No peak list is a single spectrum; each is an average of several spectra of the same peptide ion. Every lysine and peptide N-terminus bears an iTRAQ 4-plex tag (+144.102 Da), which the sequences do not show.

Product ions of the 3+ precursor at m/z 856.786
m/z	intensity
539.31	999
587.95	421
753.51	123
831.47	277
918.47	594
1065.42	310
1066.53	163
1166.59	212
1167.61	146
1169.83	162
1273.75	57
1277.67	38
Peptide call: MTPTKPMVVETFSEYPPLGR (90%)
PTMs: only the fixed ones; Share of listed intensity explained: 92%; Stretches of unproven order: M1-V8, E14-Y15, P16-R20
Matched peaks: 539.31 y5, 587.95 b8^2+, 831.47 y7, 918.47 y8, 1065.42 y9, 1066.53 y9 iso1, 1166.59 y10, 1167.61 y10 iso1, 1273.75 b9, 1277.67 y11-H2O

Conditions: The biological material was derived from Arabidopsis thaliana. The spectra were recorded with CID fragmentation. The fragment scans are low resolution (about ±0.5 m/z).